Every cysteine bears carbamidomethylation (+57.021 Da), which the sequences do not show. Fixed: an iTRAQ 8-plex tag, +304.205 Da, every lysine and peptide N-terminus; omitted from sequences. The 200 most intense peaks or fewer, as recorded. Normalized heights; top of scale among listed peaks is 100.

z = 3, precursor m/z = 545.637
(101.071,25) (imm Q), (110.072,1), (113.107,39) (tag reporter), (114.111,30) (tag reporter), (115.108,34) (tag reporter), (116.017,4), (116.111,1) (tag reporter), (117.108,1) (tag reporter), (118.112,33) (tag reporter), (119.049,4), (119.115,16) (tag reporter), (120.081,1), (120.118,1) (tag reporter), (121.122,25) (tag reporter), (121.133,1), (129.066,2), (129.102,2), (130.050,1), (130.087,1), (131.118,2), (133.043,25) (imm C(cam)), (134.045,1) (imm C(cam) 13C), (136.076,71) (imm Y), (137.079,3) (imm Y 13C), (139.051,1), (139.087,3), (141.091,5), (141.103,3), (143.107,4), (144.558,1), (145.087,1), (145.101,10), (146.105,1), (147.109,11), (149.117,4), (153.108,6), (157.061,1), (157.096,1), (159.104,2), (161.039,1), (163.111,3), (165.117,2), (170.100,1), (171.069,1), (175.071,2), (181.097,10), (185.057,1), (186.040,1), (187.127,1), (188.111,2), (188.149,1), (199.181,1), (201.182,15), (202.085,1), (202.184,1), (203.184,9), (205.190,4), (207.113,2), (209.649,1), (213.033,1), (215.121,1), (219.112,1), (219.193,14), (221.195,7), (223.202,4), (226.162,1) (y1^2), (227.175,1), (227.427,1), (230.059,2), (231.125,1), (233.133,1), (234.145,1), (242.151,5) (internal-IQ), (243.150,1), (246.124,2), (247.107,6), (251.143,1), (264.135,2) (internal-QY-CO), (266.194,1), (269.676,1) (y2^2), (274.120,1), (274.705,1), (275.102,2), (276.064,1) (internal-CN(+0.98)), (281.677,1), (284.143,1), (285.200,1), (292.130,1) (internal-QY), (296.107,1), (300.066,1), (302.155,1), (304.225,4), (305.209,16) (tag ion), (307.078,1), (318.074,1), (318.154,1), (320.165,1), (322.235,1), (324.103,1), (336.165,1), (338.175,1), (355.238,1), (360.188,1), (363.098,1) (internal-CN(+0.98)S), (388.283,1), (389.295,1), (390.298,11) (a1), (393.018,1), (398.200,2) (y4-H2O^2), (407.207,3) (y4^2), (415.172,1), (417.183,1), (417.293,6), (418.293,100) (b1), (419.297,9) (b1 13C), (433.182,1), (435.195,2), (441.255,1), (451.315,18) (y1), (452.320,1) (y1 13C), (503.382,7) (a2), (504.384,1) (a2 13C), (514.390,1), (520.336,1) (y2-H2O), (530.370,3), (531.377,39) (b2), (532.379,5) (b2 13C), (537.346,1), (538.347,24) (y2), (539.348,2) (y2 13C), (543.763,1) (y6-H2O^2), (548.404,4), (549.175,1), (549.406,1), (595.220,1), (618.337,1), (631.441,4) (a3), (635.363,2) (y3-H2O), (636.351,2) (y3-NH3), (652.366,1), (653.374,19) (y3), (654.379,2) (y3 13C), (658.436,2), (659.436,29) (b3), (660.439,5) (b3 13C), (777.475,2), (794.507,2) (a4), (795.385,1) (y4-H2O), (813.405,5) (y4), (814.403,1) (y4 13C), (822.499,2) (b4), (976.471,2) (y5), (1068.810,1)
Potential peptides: {"LIQYCN(+0.98)SK": "99%"}
Chemical formula: C58[13C]14H119N17[15N]2O21S
Intensity explained: 73%
Bond coverage: 7 of 7
Order taken from the database: none

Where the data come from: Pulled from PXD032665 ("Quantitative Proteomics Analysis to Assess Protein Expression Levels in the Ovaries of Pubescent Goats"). Source organism: Capra hircus. Sample conditions: strain: Anhui white goat; material: ovary; itraq mix: prepubertal and pubertal ovaries. The digest was prepared with trypsin. Recorded on Q Exactive HF.